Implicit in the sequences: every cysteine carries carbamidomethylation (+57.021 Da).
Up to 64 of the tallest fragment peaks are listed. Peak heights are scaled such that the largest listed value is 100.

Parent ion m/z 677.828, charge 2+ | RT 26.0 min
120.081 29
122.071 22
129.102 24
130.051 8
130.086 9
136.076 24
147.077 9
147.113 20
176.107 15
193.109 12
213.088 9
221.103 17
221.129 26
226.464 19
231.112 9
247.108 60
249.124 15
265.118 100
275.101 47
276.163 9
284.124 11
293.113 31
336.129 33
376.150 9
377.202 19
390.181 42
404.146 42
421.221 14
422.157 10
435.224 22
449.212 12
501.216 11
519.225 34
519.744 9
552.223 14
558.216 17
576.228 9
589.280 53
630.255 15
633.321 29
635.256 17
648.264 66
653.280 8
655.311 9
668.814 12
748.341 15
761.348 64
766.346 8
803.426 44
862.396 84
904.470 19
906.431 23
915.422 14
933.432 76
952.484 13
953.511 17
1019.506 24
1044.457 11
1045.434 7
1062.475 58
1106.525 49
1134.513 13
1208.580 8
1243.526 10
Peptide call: FTSDTGIEVETR (prob. 99%)
Chemical formula: C57H91N15O23 | Backbone bonds with an ion: 6 of 11 | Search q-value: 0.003 | Measured neutral mass: 1353.641 Da
Explained peaks:
- imm F, 120.081
- a2, 221.129
- b2-H2O, 231.112
- b2, 249.124
- y2, 276.163
- b5, 552.223
- y5, 633.321
- precursor-H2O++, 668.814
- y7, 803.426
- y8, 904.470
- y9, 1019.506
- y10, 1106.525

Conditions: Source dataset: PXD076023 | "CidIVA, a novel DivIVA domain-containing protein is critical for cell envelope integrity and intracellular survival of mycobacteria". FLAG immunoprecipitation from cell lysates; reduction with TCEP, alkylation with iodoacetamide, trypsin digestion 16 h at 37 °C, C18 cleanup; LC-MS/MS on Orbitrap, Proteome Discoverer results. Experimental condition: organism: Mycobacterium smegmatis; material: cell lysate immunoprecipitate; treatment: anti-FLAG pull-down; time: 12 h growth. Enzyme: trypsin. Acquired on orbitrap with HCD.